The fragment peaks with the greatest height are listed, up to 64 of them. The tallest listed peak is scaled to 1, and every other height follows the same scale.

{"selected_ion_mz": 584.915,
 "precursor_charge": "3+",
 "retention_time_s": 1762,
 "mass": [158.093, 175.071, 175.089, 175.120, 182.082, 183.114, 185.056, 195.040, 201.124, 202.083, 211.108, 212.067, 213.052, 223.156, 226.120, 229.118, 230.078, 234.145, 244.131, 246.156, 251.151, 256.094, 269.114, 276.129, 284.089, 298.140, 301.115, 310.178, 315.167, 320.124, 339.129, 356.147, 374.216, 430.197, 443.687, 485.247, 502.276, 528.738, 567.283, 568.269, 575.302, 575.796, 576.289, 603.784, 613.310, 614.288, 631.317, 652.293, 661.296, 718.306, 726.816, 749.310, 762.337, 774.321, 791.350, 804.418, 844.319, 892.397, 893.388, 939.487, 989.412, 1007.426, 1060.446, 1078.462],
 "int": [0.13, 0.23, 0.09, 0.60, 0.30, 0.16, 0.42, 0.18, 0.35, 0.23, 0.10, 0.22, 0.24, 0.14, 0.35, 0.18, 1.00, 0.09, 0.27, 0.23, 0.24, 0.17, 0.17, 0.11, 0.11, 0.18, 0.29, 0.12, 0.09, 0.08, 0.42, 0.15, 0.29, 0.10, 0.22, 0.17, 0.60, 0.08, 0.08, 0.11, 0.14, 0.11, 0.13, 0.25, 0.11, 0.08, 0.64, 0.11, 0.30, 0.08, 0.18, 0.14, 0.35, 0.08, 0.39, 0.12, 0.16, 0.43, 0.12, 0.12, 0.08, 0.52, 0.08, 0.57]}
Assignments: 175.120 -> y1 +R, 246.156 -> y2 +A, 374.216 -> y3 +Q, 502.276 -> y4 +Q, 631.317 -> y5 +E, 791.350 -> y6 +C[Carbamidomethyl], 892.397 -> y7 +T, 1007.426 -> y8 +D, 1078.462 -> y9 +A, 603.784 -> y10^2+ +K, 661.296 -> y11^2+ +D, 726.816 -> y12^2+ +M, 762.337 -> y13^2+ +A, 230.078 -> b2 +DN, 301.115 -> b3 +A, 158.093 -> y1-17, 485.247 -> y4-17, 613.310 -> y5-18, 614.288 -> y5-17, 774.321 -> y6-17, 989.412 -> y8-18, 1060.446 -> y9-18, 652.293 -> y11-18^2+, 718.306 -> y12-17^2+, 212.067 -> b2-18, 213.052 -> b2-17, 284.089 -> b3-17, 844.319 -> b8-17, 202.083 -> a2, 244.131 -> internal DK, 315.167 -> internal DKA, 430.197 -> internal DKAD
Putative IDs:
  DNAMDKADTC[Carbamidomethyl]EQQAR: near certain
Formula: C66H109N23O29S2
Matched intensity: 62%
Bond coverage: 13 of 14
Taxon: Bombyx mori
Observed mass: 1751.723 Da
Order taken from the database: D1-N2

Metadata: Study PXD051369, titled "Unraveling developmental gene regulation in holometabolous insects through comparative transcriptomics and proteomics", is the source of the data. The sample was prepared from Bombyx mori. The sample: material: whole animal; time: pupa, day 3 post-pupation; stage: pupa. Digestion enzyme: trypsin. MS2 spectra: HCD, acquired on Orbitrap Exploris 480.